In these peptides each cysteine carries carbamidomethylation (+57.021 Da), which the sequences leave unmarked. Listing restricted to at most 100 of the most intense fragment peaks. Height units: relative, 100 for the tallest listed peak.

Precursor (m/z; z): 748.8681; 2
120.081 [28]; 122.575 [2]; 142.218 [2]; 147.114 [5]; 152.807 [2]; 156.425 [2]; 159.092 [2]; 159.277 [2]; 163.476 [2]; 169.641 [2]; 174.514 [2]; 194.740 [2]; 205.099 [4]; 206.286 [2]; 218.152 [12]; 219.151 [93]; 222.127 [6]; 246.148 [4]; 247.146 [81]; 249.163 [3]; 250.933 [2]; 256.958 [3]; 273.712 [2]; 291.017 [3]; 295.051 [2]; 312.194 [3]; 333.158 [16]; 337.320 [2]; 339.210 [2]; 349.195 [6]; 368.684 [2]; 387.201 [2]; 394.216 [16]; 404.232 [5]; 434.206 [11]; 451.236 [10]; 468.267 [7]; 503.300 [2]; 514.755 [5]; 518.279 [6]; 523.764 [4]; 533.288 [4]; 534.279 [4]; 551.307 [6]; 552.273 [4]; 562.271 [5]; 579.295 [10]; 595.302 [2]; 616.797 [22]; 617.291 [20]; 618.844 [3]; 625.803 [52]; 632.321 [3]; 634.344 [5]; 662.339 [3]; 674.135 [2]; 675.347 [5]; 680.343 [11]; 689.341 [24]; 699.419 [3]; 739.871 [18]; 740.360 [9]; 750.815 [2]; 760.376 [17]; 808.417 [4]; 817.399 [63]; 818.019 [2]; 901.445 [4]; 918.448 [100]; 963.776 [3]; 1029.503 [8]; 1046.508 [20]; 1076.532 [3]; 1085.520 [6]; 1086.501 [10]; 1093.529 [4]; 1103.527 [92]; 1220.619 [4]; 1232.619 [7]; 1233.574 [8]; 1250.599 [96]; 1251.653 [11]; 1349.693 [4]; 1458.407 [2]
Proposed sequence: FVFGQTGAGNNWAK (confidence 99%)
PTMs: none | Elemental formula: C69H97N19O19 | Precursor mass error: +0.6 ppm | Cleavages seen: 13 of 13 | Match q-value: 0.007 | Residues the ladder does not order: none
Peak labels:
- y1, 147.114
- y2, 218.152
- y3, 404.232
- y4, 518.279
- y5, 632.321
- y6, 689.341
- y7, 760.376
- y8, 817.399
- y9, 918.448
- y10, 1046.508
- y10(2+), 523.764
- y11, 1103.527
- y11(2+), 552.273
- y12, 1250.599
- y12(2+), 625.803
- y13(2+), 675.347
- b2, 247.146
- b3, 394.216
- b4, 451.236
- b5, 579.295
- b6, 680.343
- y3-NH3, 387.201
- y10-H2O(2+), 514.755
- y11-H2O, 1085.520
- y11-NH3, 1086.501
- y12-NH3, 1233.574
- y12-H2O(2+), 616.797
- y12-NH3(2+), 617.291
- b5-NH3, 562.271
- b6-H2O, 662.339
- a2, 219.151
- a5, 551.307
- prec-H2O(2+), 739.871
- prec-NH3(2+), 740.360
- internal FG, 205.099
- internal FGQ, 333.158
- internal FGQT, 434.206
- immonium F, 120.081
- immonium W, 159.092

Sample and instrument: Organism(s): Diplonema papillatum. Experimental condition: strain: ATCC 50162; material: cells; medium: ocean salt medium with 1% horse serum and 0.04% yeast extract; time: late exponential phase. Peptides were produced with trypsin as the protease. The mass spectrometer was LTQ Orbitrap Elite. Processing: isotope clusters collapsed and converted to charge 1; other peaks left as measured.